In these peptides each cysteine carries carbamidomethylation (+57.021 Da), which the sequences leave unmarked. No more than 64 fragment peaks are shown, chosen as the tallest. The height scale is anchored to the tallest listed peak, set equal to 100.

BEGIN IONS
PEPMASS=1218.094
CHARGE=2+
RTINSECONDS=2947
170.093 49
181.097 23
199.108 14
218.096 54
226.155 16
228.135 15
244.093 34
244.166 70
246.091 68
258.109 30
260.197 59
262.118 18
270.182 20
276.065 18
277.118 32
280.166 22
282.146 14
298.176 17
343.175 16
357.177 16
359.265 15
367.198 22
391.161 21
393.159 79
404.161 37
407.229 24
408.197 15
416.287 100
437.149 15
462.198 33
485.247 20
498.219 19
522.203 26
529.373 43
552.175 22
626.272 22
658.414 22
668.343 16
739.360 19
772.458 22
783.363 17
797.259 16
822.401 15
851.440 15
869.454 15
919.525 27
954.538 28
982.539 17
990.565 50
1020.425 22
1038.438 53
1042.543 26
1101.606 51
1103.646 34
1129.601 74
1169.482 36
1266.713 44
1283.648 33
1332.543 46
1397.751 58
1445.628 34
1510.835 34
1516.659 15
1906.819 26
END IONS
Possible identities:
* NMFECDKLMYIAFNEIGVLK, probability 0.99
PTMs: only the fixed ones | Monoisotopic mass: 2434.1735 Da | Intensity explained: 64% | Bonds covered: 16 of 19 | Protein: GTPase-activating protein, putative (PF3D7_1114200, Q8IIL9) | Residues: 334-353 | Measured neutral mass: 2434.173 Da | Order not fixed by the main ion series: N1-M2, C5-D6, L19-K20
Annotated peaks: y2 at 260.197 | y3 at 359.265 | y4 at 416.287 | y5 at 529.373 | y6 at 658.414 | y7 at 772.458 | y8 at 919.525 | y9 at 990.565 | y10 at 1103.646 | y11 at 1266.713 | y12 at 1397.751 | y13 at 1510.835 | b2 at 246.091 | b3 at 393.159 | b4 at 522.203 | b6 at 797.259 | b8 at 1038.438 | b9 at 1169.482 | b10 at 1332.543 | b11 at 1445.628 | b12 at 1516.659 | b15 at 1906.819 | b8-H2O at 1020.425 | a2 at 218.096 | internal NE at 244.093 | internal FN at 262.118 | internal IGV at 270.182 | internal CD at 276.065 | internal FE at 277.118 | internal NEI at 357.177 | internal FNE at 391.161 | internal CDK at 404.161 | internal LMY at 408.197 | internal FEC at 437.149 | internal AFNE at 462.198 | internal FECD at 552.175

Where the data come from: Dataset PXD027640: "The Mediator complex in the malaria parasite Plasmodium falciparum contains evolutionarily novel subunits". Source organism: Plasmodium falciparum 3D7. Proteolytic enzyme: trypsin. The instrument was Q Exactive.